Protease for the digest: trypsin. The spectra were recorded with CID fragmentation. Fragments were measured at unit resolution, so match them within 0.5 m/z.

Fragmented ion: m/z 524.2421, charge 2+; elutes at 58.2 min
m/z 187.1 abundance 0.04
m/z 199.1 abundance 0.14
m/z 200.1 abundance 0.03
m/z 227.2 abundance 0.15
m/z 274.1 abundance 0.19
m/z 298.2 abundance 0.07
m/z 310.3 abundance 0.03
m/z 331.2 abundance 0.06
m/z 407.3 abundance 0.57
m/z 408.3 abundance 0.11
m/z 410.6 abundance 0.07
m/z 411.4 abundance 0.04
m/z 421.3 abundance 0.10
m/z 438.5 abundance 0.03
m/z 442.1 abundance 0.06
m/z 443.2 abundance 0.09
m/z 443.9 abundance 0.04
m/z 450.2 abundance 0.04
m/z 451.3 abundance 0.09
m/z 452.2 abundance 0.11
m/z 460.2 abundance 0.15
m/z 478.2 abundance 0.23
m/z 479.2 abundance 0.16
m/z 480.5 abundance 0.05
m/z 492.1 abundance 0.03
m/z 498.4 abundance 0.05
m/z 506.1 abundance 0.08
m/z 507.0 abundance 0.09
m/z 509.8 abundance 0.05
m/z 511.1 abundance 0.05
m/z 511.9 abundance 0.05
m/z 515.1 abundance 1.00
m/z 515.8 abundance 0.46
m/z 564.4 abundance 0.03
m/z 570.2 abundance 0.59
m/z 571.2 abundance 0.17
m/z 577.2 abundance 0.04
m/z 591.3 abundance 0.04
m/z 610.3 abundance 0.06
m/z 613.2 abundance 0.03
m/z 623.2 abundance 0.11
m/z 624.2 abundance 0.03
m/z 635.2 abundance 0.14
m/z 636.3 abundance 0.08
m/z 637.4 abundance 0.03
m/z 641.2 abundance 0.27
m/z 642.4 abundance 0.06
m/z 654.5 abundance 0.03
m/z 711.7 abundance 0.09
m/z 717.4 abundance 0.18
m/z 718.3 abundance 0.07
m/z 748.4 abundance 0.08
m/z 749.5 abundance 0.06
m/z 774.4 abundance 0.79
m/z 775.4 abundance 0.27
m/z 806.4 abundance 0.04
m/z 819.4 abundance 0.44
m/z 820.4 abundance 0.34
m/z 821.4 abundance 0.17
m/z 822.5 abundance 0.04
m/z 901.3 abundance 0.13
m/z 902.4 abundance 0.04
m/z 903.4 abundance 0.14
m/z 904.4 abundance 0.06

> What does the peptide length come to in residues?
9 residues.

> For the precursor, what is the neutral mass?
1046.470 Da [(m/z − 1.00728) × 2].

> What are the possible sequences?
SGEGFYPYK, firm, 99%

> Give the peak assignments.
515.1 is prec-H2O++, 774.4 is y6, 570.2 is y4, 407.3 is y3, 775.4 is y6 iso1, 641.2 is b6, 478.2 is b5, 274.1 is b3, 717.4 is y5, 571.2 is y4 iso1, 460.2 is b5-H2O, 903.4 is y7, 901.3 is b8, 408.3 is y3 iso1, 452.2 is y7++, 623.2 is b6-H2O, 718.3 is y5 iso1, 331.2 is b4, 904.4 is y7 iso1, 642.4 is b6 iso1, 450.2 is a5, 902.4 is b8 iso1, 310.3 is y2, 624.2 is b6-H2O iso1, 613.2 is a6

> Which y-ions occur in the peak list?
y2, y3, y4, y5, y6 and y7.

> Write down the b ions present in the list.
b3, b4, b5, b6 and b8.